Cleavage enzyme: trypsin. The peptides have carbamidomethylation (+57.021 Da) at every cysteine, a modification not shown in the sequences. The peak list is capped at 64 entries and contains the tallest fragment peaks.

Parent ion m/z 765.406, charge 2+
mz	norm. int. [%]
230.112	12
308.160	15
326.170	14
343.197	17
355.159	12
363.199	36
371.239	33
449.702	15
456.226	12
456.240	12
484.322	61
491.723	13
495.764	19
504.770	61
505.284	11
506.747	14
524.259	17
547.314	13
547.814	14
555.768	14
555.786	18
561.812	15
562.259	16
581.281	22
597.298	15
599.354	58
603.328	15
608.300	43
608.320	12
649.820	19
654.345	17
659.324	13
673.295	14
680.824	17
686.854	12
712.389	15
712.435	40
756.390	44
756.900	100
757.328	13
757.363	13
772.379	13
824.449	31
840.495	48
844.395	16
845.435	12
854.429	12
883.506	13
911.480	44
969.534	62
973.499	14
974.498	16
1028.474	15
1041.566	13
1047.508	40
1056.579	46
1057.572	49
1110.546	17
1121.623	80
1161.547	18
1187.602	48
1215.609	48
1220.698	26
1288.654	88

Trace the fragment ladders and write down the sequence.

Precursor m/z = 765.406, charge = 2+, neutral mass = 1528.797 Da.

From a start of water plus a proton (19.018), the y ions read from the C-terminal end:
y(n) 371.239: +352.221 = an open gap
y(n) 484.322: +113.083 = L/I
y(n) 599.354: +115.032 = D
y(n) 712.435: +113.081 = L/I
y(n) 840.495: +128.060 = Q
y(n) 969.534: +129.039 = E
y(n) 1056.579: +87.045 = S
y(n) 1187.602: +131.023 = M
y(n) 1288.654: +101.052 = T
Step from the final y ion to the whole peptide (MH+): 241.15 = maybe L/I + Q; order not shown

Putting the steps together: (241.15 Da)TMSEQLDL(352.221 Da). This is not a full sequence. L = Leu or Ile.

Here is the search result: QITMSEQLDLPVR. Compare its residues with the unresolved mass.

241.15 = QI (calculated 241.143)
352.221 = PVR (calculated 352.222)
The peptide's calculated mass is 1528.792 Da.

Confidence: 99%
Marked peaks: 371.24 [y3 +PVR], 484.32 [y4 +L], 599.35 [y5 +D], 712.44 [y6 +L], 840.50 [y7 +Q], 969.53 [y8 +E], 1056.58 [y9 +S], 1187.60 [y10 +M], 1288.65 [y11 +T], 343.20 [b3 +QIT], 326.17 [b3-NH3], 456.23 [b4-H2O], 1028.47 [b9-H2O], 756.39 [p-H2O++]